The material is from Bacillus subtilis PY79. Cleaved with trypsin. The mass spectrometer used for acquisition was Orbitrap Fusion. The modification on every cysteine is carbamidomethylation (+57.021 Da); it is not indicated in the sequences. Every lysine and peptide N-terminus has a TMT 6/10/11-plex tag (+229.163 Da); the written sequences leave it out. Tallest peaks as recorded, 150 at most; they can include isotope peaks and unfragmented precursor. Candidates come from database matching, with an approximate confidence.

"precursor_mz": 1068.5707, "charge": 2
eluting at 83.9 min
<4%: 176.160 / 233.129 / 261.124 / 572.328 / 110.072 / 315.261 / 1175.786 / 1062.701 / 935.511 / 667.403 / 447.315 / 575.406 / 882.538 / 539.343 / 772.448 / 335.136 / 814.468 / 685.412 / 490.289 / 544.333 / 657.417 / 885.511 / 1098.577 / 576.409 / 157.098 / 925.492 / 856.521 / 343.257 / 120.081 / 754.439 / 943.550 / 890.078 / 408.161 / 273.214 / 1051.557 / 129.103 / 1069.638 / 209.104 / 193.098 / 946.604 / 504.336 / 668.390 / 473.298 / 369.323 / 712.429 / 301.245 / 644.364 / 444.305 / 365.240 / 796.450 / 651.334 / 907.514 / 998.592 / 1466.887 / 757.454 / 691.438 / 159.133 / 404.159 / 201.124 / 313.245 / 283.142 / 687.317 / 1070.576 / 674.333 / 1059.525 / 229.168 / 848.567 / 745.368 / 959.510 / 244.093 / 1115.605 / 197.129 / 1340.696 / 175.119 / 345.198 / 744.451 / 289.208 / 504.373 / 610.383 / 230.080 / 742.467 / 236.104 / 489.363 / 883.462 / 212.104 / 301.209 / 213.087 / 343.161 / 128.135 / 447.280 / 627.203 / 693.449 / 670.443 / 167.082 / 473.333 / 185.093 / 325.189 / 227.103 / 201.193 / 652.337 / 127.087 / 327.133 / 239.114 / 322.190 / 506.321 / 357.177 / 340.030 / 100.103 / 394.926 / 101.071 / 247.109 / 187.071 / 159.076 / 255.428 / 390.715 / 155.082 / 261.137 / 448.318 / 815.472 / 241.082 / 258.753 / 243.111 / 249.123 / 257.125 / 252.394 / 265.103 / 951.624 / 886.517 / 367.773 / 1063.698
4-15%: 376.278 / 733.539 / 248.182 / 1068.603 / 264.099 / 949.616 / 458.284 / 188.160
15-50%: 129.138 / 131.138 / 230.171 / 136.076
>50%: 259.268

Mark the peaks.
129.138 -> tag reporter, 131.138 -> tag reporter, 230.171 -> tag ion, 136.076 -> immonium Y, 376.278 -> y1, 458.284 -> b2, 572.328 -> b3, 315.261 -> a1, 935.511 -> b6, 667.403 -> b4-H2O, 539.343 -> y2, 772.448 -> b5, 685.412 -> b4, 544.333 -> a3, 657.417 -> a4, 1098.577 -> b7, 925.492 -> y5, 343.257 -> b1, 754.439 -> b5-H2O, 668.390 -> y3, 796.450 -> y4, 907.514 -> a6, 1070.576 -> a7, 674.333 -> y8-NH3++, 1340.696 -> b9, 744.451 -> a5, 343.161 -> DNL internal, 128.135 -> tag reporter, 101.071 -> immonium Q

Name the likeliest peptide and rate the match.
1. IDNLSYYIEQEYK (99%)

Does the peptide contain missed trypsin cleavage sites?
Count: 0.

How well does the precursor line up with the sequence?
The deviation from the calculated m/z of 1068.5669 is +3.6 ppm.

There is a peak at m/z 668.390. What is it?
m/z 668.390 = y3; the last 3 residues (EYK), charge 1+.

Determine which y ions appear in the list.
y1, y2, y3, y4 and y5.